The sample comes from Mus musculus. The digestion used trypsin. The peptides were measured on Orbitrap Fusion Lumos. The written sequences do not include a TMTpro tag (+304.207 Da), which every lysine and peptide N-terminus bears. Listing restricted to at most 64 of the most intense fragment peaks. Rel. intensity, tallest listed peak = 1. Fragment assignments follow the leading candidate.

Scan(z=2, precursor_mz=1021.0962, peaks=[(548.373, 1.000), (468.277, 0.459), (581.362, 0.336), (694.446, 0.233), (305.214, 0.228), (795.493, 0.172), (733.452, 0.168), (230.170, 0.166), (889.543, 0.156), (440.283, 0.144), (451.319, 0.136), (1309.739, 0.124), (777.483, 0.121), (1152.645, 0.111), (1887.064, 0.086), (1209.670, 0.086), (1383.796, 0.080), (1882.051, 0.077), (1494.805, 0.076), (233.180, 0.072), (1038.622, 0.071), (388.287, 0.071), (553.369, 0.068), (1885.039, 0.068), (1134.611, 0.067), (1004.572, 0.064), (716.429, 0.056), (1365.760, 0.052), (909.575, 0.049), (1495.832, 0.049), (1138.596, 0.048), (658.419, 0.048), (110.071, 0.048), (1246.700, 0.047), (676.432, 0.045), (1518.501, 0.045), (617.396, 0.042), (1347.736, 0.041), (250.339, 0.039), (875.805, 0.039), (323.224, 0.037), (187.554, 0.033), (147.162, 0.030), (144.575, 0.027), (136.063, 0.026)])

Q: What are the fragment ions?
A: y1 at 451.32; y2 at 548.37; y3 at 676.43; y4 at 733.45; y6 at 889.54; y7 at 1004.57; y9 at 1246.70; y10 at 1347.74; b1 at 468.28; b2 at 581.36; b3 at 694.45; b4 at 795.49; b7 at 1152.65; b8 at 1209.67; b10 at 1365.76; y3-H2O at 658.42; y4-NH3 at 716.43; b4-H2O at 777.48; a1 at 440.28; a2 at 553.37; cleaved tag at 305.21

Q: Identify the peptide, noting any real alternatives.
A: YILTIEN(deam)GVGQPK
Certainty: near certain, 98%

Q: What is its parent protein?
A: Titin (Ttn, A2ASS6), residues 29131 to 29143.

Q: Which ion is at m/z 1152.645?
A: m/z 1152.645 corresponds to b7, i.e. the first 7 residues (YILTIEN), charge 1+.